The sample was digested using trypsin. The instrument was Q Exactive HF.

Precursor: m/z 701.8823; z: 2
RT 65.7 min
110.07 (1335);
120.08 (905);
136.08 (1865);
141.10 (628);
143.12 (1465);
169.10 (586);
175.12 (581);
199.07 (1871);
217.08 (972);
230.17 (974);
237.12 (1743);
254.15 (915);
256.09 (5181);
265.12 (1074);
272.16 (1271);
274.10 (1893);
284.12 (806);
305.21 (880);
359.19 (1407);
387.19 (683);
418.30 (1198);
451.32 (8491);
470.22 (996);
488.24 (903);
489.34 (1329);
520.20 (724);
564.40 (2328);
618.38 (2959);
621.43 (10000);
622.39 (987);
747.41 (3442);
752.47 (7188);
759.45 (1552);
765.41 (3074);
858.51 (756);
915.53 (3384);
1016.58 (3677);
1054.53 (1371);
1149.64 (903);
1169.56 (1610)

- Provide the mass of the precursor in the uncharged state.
  1401.750 Da, i.e. (m/z − 1.00728) × 2.

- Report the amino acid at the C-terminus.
  Lysine (K).

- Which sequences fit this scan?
  DTGITYMGIK[TMTpro] (prob. 99%)

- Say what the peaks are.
  immonium Y (136.08) | b2-H2O (199.07) | b2 (217.08) | internal-TY-CO (237.12) | internal-TGI-H2O (254.15) | b3-H2O (256.09) | internal-TY (265.12) | internal-TGI (272.16) | b3 (274.10) | tag ion (305.21) | a4 (359.19) | b4 (387.19) | y1 (451.32) | b5-H2O (470.22) | b5 (488.24) | y2 (564.40) | y3 (621.43) | y4 (752.47) | y5 (915.53) | y6 (1016.58)

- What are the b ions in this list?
  b2, b3, b4 and b5.

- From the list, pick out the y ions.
  y1, y2, y3, y4, y5 and y6.

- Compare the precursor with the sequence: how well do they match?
  A theoretical m/z of 701.8822 puts the error at +0.1 ppm.

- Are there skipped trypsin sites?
  None were missed.